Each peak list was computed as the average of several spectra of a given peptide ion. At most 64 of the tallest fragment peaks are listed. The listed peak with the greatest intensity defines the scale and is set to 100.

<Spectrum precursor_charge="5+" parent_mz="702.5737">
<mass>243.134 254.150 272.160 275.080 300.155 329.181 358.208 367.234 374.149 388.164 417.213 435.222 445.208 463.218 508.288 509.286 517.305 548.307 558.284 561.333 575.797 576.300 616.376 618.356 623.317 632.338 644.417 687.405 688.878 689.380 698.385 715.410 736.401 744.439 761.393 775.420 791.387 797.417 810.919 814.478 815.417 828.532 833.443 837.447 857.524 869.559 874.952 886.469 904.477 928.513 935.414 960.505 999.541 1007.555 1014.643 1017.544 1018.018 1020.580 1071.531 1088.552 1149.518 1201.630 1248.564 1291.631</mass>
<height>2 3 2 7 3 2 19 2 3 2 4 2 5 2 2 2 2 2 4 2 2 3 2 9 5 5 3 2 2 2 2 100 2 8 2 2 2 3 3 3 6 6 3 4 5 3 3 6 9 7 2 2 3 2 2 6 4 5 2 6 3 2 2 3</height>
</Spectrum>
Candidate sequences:
* HGTQGEKLDLALLVDGLQAEREQGITIDVAYR: good
Modified residues: none
Chemical formula: C152H250N44O51
Calculated monoisotopic mass: 3507.8322 Da
Share of listed intensity explained: 11%
Bond coverage: 10 of 31
From protein: Sulfate adenylyltransferase subunit 1 (cysN, P23845)
Assignments: [(417.213, "b8-H2O^2"), (508.288, "y4"), (575.797, "b11^2"), (623.317, "y5"), (632.338, "b12^2"), (688.878, "b13^2"), (689.380, "b13^2 isotope"), (736.401, "y6"), (810.919, "y14^2"), (837.447, "y7"), (874.952, "y15^2"), (1007.555, "y9")]

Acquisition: The sample originates from Escherichia coli. Fragmented by HCD.